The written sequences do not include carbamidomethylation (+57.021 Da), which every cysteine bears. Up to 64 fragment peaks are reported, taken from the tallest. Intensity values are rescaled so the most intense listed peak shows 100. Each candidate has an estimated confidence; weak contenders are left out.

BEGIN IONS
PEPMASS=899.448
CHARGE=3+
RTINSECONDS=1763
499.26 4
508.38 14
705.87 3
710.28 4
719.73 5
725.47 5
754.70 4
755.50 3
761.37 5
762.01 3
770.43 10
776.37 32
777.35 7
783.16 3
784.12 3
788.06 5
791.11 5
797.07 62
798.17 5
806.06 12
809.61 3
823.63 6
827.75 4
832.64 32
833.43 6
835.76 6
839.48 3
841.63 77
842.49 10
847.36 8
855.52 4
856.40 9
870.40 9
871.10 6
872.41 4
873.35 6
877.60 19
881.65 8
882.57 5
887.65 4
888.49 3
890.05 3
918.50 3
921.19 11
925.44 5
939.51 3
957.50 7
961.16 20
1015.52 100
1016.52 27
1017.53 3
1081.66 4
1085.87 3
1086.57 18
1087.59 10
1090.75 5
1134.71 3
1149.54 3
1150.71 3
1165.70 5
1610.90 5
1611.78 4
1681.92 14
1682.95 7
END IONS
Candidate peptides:
#1 SSPASSPELTPALEATAAPAAPSGASTTR, probability 90%
Monoisotopic mass: 2695.3301 Da
Matched intensity: 75%
Bond coverage: 9 of 28
From protein: Trehalose monomycolate exporter MmpL3 (mmpL3, P9WJV5)
Protein positions: 801-829
Measured neutral mass: 2695.322 Da
Order taken from the database: S1-S6, P7-L9, P11-T16, P22-R29
Explained peaks: y11 (1015.52); b18++ (841.63); b17-H2O++ (797.07); b18-H2O++ (832.64); y8 (776.37); y11 M+1 (1016.52); b21++ (961.16); y12 (1086.57); b18 (1681.92); y11++ (508.38); b17++ (806.06); y20++ (921.19); b16++ (770.43); y12 M+1 (1087.59); y19++ (870.40); b9 (856.40); y9 (847.36); b10 (957.50); b18 M+1 (1682.95); y23++ (1090.75); b16-H2O++ (761.37); b17 (1610.90); b20++ (925.44); b17 M+1 (1611.78); b6-H2O (499.26); b10-H2O (939.51); y10 (918.50); b19++ (890.05)

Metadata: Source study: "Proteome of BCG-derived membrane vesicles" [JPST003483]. organism=Mycobacterium tuberculosis variant bovis BCG. Conditions of this sample: strain: BCG; material: membrane vesicles; extract: SDS-PAGE in-gel tryptic digest. Digestion was done with trypsin. The peptides were measured on LTQ Orbitrap Velos Pro. MS2 resolution: low (0.5 m/z tolerance).